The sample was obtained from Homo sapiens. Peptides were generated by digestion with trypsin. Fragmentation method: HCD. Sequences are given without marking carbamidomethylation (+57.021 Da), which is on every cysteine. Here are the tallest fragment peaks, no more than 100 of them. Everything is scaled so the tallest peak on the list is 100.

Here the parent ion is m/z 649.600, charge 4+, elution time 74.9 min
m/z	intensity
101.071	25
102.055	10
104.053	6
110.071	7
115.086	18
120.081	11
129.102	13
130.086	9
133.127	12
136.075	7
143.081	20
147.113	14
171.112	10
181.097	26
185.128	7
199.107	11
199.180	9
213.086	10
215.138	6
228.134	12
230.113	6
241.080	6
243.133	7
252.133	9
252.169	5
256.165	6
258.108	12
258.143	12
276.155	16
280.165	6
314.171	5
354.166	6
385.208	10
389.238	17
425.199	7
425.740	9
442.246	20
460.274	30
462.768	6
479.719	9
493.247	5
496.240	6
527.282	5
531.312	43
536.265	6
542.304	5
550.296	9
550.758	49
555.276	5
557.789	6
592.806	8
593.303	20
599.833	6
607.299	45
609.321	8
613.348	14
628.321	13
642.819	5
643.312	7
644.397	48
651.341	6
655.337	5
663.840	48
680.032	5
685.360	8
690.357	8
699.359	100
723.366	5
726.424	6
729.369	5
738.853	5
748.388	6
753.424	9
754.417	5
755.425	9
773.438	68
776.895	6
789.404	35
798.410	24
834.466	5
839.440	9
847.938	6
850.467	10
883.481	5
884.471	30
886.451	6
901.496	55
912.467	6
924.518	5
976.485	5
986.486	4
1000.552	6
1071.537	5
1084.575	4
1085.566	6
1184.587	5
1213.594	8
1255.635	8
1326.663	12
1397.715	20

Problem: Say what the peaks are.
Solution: 147.11 is y1, 276.16 is y2, 389.24 is y3, 460.27 is y4, 531.31 is y5, 644.40 is y6, 773.44 is y7, 901.50 is y8, 599.83 is y11^2, 143.08 is b2, 493.25 is b11^2, 550.76 is b12^2, 1213.59 is b13, 607.30 is b13^2, 1326.66 is b14, 663.84 is b14^2, 1397.72 is b15, 699.36 is b15^2, 798.41 is b17^2, 847.94 is b18^2, 976.49 is b20^2, 129.10 is y1-H2O, 130.09 is y1-NH3, 258.14 is y2-H2O, 755.43 is y7-H2O, 883.48 is y8-H2O, 884.47 is y8-NH3, 442.25 is y8-H2O^2, 1084.58 is y10-NH3, 542.30 is y10-H2O^2, 690.36 is b15-H2O^2, 789.40 is b17-H2O^2, 839.44 is b18-NH3^2, 115.09 is a2, 171.11 is int(PT-CO), 181.10 is int(PT-H2O), 185.13 is int(LA), 199.11 is int(PT), 215.14 is int(EL-CO), 228.13 is int(VQ), 230.11 is int(QE-CO), 243.13 is int(EL), 256.17 is int(LAA), 258.11 is int(QE), 314.17 is int(ELA), 385.21 is int(ELAA), 555.28 is int(PTVQE), 101.07 is immonium Q, 102.06 is immonium E, 110.07 is immonium H, 136.08 is immonium Y

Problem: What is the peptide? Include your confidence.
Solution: {"AAGGGSYKGHVDILAPTVQELAALEK": 0.99}

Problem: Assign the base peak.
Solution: m/z 699.359 is b15^2: the first 15 residues (AAGGGSYKGHVDILA), charge 2+.

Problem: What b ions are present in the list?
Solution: b2, b11, b12, b13, b14, b15, b17, b18 and b20.

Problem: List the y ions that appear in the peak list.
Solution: y1, y2, y3, y4, y5, y6, y7, y8 and y11.

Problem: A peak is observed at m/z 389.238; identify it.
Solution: The peak at m/z 389.238 is assigned to y3, which represents the last 3 residues (LEK), charge 1+.